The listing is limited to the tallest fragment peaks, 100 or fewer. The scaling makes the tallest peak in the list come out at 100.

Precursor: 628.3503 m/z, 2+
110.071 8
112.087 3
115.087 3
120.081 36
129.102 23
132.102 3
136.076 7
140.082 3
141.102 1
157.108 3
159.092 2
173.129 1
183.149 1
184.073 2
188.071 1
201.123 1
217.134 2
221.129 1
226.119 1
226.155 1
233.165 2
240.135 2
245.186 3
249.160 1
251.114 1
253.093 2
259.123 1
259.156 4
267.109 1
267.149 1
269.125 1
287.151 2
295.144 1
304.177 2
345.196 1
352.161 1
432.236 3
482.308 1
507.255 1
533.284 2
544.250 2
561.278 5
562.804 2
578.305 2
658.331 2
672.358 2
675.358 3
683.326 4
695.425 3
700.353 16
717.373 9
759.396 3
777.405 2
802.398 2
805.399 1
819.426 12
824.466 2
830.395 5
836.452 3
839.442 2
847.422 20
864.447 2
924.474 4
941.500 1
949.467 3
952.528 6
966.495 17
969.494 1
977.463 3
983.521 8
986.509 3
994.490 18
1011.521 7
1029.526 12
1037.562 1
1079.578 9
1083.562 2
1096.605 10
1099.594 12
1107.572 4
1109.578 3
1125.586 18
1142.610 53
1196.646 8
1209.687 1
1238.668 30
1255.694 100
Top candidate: RFQERFFLL (prob. 0.99)
Modifications: none | Theoretical neutral mass: 1254.6873 Da | Precursor mass error: -1.0 ppm | Share of listed intensity explained: 47% | Bonds covered: 8 of 8 | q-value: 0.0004 | Source protein: Arf-GAP with Rho-GAP domain, ANK repeat and PH domain-containing protein 3 (ARAP3, Q8WWN8) | Location: 1243-1251 | Measured neutral mass: 1254.686 Da
Matched peaks:
mz,ion
112.087,Imm-R-NH3
120.081,Imm-F
132.102,y1
245.186,y2
287.151,b2-NH3
304.177,b2
432.236,b3
533.284,a4
544.250,b4-NH3
561.278,b4
562.804,b8(2+)
695.425,y5
700.353,b5-NH3
717.373,b5
824.466,y6
836.452,a6
847.422,b6-NH3
864.447,b6
952.528,y7
983.521,a7
994.490,b7-NH3
1011.521,b7
1099.594,y8
1107.572,b8-NH3
1255.694,p

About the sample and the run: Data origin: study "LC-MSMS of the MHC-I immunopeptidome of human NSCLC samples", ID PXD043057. Sampled organism(s): Homo sapiens. Sample conditions: material: lung tumor tissue; clinical group: non-small cell lung carcinoma; extract: MHC class I immunoprecipitation (W6/32), eluted peptides. The samples were not digested with a protease. Run on orbitrap.